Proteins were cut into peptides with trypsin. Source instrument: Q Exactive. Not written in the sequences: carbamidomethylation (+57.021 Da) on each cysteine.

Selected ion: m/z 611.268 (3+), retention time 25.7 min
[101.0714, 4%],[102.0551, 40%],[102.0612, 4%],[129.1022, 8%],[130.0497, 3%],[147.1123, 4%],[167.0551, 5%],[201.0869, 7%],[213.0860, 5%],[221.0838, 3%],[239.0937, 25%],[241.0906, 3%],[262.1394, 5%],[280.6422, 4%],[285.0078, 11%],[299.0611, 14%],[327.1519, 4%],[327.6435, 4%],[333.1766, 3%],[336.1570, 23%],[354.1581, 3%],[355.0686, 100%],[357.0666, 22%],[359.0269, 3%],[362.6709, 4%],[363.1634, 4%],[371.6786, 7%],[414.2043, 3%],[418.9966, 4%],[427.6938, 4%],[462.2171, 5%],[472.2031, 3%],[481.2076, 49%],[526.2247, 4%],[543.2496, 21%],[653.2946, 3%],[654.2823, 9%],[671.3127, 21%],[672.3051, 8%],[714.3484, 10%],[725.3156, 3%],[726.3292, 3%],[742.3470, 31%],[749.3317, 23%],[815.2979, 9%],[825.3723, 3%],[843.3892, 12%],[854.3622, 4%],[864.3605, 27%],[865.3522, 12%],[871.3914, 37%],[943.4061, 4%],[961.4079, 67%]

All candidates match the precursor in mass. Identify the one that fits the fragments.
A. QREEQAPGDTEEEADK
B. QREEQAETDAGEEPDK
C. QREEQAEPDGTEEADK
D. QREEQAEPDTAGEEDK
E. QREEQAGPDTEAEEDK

The answer is C. Matching b and y ions: 10 for A, 11 for B, 15 for C, 13 for D and 8 for E.

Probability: 99%
Peak annotations: 147.1123: y1 | 262.1394: y2 | 333.1766: y3 | 462.2171: y4 | 749.3317: y7 | 864.3605: y8 | 961.4079: y9 | 481.2076: y9++ | 414.2043: b3 | 543.2496: b4 | 671.3127: b5 | 336.1570: b5++ | 742.3470: b6 | 371.6786: b6++ | 871.3914: b7 | 129.1022: y1-H2O | 943.4061: y9-H2O | 472.2031: y9-H2O++ | 526.2247: b4-NH3 | 653.2946: b5-H2O | 654.2823: b5-NH3 | 327.1519: b5-H2O++ | 327.6435: b5-NH3++ | 725.3156: b6-NH3 | 362.6709: b6-H2O++ | 363.1634: b6-NH3++ | 854.3622: b7-NH3 | 101.0714: a1 | 714.3484: a6 | 843.3892: a7 | 201.0869: int AE | 213.0860: int PD | 102.0551: Imm-E